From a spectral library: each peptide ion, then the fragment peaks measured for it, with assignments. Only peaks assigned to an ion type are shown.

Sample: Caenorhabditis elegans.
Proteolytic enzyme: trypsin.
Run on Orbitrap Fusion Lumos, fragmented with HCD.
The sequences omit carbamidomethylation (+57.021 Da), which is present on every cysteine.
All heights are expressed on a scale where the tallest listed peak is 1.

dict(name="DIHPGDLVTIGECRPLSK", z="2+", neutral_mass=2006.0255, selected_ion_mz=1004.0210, peak_list=[(110.071,0.189,"imm H"),(235.119,0.070,"internal HP"),(251.150,0.048,"internal IH"),(270.110,0.069,"internal PGD"),(348.168,0.234,"b3-H2O+"),(366.178,0.777,"b3+"),(383.196,0.047,"internal PGDL"),(748.365,0.070,"b7+"),(760.415,0.108,"y6+"),(821.439,0.271,"y15++"),(847.434,0.084,"b8+"),(880.963,0.168,"y16-H2O++"),(889.967,0.106,"y16++"),(890.468,0.176,"y16++ isotope"),(930.477,0.045,"b9-H2O+"),(946.485,0.213,"y8+"),(995.513,0.121,"parent-NH3++"),(1059.566,0.103,"y9+"),(1160.611,0.292,"y10+"),(1259.674,0.117,"y11+"),(1372.767,0.142,"y12+"),(1544.809,0.116,"y14+"),(1624.827,0.053,"y15-NH3+"),(1641.864,1.000,"y15+")])
Posterior probability: 99%

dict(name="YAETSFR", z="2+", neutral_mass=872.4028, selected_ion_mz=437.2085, peak_list=[(120.081,0.026,"imm F"),(136.076,0.875,"imm Y"),(158.093,0.029,"y1-NH3+"),(173.093,0.016,"internal AE-CO"),(175.120,0.124,"y1+"),(201.088,0.030,"internal AE"),(207.114,0.751,"a2+"),(235.109,0.250,"b2+"),(305.162,0.065,"y2-NH3+"),(322.189,0.053,"y2+"),(336.156,0.010,"a3+"),(392.196,0.057,"y3-NH3+"),(409.222,0.136,"y3+"),(492.260,0.031,"y4-H2O+"),(493.245,0.034,"y4-NH3+"),(510.270,0.467,"y4+"),(621.302,0.203,"y5-H2O+"),(639.312,1.000,"y5+"),(692.339,0.078,"y6-H2O+"),(710.349,0.895,"y6+")])
Posterior probability: 99%

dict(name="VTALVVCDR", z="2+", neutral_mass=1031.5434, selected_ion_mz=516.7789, peak_list=[(157.133,0.055,"internal AL-CO"),(173.092,0.049,"internal TA"),(173.128,0.287,"a2+"),(175.119,0.180,"y1+"),(183.113,0.257,"b2-H2O+"),(185.129,0.063,"internal AL"),(185.164,0.056,"internal LV-CO"),(201.123,0.217,"b2+"),(213.160,0.037,"internal LV"),(254.150,0.460,"b3-H2O+"),(272.162,0.099,"b3+"),(286.176,0.066,"internal TAL"),(290.147,0.034,"y2+"),(357.251,0.092,"a4+"),(385.246,0.124,"b4+"),(433.150,0.051,"y3-NH3+"),(450.178,0.182,"y3+"),(549.247,0.705,"y4+"),(648.316,0.891,"y5+"),(761.401,0.496,"y6+"),(832.438,1.000,"y7+"),(933.486,0.239,"y8+")])
Posterior probability: 99%